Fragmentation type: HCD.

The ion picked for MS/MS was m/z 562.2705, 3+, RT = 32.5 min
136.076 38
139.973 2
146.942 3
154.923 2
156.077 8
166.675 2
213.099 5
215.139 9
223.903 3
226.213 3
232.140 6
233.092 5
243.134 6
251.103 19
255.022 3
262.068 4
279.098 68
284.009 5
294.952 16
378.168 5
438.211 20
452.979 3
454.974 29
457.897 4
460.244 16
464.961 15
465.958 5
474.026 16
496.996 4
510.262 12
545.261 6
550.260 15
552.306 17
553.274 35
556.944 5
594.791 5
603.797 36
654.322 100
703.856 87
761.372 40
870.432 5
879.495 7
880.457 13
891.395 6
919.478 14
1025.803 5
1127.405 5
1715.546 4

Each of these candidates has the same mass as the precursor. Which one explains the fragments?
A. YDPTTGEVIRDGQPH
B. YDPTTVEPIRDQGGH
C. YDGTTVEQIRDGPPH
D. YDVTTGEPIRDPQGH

The answer is D.

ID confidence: secure
Labelled peaks:
136.076,Y immonium
156.077,y1
213.099,y2
251.103,a2
279.098,b2
378.168,b3
438.211,y4
460.244,y8^2+
553.274,y10^2+
594.791,y11-H2O^2+
603.797,y11^2+
654.322,y12^2+
703.856,y13^2+
761.372,y14^2+
919.478,y8